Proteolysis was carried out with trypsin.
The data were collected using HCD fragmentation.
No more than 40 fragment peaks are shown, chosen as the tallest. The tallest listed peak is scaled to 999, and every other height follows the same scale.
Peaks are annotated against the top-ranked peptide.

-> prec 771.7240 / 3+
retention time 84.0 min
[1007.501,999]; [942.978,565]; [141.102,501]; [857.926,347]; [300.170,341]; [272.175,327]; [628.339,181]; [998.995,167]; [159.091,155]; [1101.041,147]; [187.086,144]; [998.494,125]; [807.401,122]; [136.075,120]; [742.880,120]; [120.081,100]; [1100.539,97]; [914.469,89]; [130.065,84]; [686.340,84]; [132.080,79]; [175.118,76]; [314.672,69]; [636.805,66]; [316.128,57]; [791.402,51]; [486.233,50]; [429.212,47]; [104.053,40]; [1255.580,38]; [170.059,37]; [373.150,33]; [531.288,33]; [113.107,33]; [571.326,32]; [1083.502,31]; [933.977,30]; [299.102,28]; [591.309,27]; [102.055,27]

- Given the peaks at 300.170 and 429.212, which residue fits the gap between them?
  The difference is 129.042, which corresponds to glutamate (E), residue mass 129.043.

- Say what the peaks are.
  y1 +R: 175.12
y11(2+): 636.81
y12(2+) +V: 686.34
y13(2+) +L: 742.88
y14(2+) +E: 807.40
y15(2+) +T: 857.93
y16(2+) +L: 914.47
y17(2+) +G: 942.98
y18(2+) +E: 1007.50
b2 +LW: 300.17
b3 +E: 429.21
b4 +G: 486.23
y9-NH3: 1083.50
y11-NH3: 1255.58
y17-H2O(2+): 933.98
y18-H2O(2+): 998.49
y18-NH3(2+): 999.00
a2: 272.18
WE internal: 316.13
WEG internal: 373.15
Imm-E: 102.06
Imm-Y: 136.08
Imm-W: 159.09

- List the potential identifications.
  LWEGLTELVTATGNYGNYRR (confidence 99%)